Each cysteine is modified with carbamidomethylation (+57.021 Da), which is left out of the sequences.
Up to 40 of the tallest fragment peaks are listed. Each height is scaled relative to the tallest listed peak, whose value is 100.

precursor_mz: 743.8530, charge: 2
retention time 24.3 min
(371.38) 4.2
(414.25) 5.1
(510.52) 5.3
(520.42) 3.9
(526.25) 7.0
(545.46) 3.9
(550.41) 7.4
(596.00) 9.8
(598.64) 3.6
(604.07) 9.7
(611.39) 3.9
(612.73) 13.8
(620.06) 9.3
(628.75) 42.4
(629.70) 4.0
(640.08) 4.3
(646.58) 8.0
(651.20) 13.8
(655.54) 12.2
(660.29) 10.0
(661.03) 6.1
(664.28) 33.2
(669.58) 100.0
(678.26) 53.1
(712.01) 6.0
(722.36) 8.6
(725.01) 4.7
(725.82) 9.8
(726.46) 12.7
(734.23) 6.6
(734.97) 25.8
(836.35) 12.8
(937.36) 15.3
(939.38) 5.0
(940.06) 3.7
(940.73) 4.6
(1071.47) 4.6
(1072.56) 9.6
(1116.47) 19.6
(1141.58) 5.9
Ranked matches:
  MPAHITANTGM[+15.9949]DVL [0.99]
Modified residues: oxidation on M11
Elemental formula: C62H103N17O21S2
Monoisotopic mass: 1485.6956 Da
Share of listed intensity explained: 52%
Cleavages seen: 3 of 13
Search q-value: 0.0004
Peptide ends: one end was not made by the enzyme
Peak assignments: y13-H2O(2+) or b13-H2O(2+) at 669.58; y13(2+) or b13(2+) at 678.26; b12(2+) at 628.75; precursor-H2O(2+) at 734.97; y9 or b9 at 937.36; y6 or b6 at 651.20; y8 or b8 at 836.35; b7 at 722.36; b11 at 1141.58

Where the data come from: Organisms in this study: Acetobacterium wieringae and Anaerotignum neopropionicum DSM 3847. Experimental condition: strain: Acetobacterium wieringae strain JM + Anaerotignum neopropionicum DSM 3847; material: cell pellet; treatment: carbon monoxide with 20 mM acetate; medium: basal medium with 1 mM formate, 0.1 g/L yeast extract, 20 mM acetate, CO/N2/CO2 (50:30:20) headspace; time: day 4; extract: SDS lysate, in-gel trypsin digest; fraction: gel slice 2. The proteins had been digested by trypsin. The spectra come from LTQ Orbitrap, and fragmentation was by CID. Expect fragment mass errors of up to 0.5 m/z.